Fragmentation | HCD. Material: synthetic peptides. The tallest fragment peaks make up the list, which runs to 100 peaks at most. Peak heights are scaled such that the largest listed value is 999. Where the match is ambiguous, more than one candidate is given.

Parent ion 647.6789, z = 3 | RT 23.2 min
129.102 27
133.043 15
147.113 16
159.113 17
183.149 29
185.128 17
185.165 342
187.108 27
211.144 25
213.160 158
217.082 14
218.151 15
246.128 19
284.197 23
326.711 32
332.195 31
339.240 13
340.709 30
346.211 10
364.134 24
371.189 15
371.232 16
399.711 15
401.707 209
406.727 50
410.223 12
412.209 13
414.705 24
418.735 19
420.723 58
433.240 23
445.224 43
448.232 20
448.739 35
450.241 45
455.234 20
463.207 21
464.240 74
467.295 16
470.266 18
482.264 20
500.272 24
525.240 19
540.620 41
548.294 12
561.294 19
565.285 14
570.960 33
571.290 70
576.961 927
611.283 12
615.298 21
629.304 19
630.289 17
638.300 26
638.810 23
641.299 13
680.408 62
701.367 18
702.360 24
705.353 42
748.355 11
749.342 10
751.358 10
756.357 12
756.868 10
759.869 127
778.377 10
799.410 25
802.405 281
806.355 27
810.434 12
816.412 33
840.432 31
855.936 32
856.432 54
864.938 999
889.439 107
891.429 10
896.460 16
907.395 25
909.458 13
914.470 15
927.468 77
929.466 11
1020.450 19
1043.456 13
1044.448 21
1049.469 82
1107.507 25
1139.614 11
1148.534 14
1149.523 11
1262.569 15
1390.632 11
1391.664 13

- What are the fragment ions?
  y1 +K	147.11
y2 +A	218.15
y4 +GA	346.21
y5 +S	433.24
y6 +Q	561.29
y8 +GS	705.35
y9 +P	802.41
y9^2	401.71
y10 +S	889.44
y10^2	445.22
y11 +C(+57.02)	1049.47
y11^2	525.24
y12 +V	1148.53
y13 +N	1262.57
y14 +Q	1390.63
y15^2 +K	759.87
y16^2 +I	816.41
y17^2 +P	864.94
y17^3	576.96
y18^2 +V	914.47
b2 +LV	213.16
b10	1139.61
y1-H2O	129.10
y15-NH3^2	751.36
y17-H2O^2	855.94
y17-NH3^2	856.43
a2	185.17
internal PI-CO	183.15
internal PI	211.14
internal PIK	339.24
internal PIKQ	467.30
internal PIKQNV	680.41
C(cam) immonium	133.04

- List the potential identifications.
  LVPIKQNVC(+57.02)SPGSQSGAAK
Assignment confidence: 99%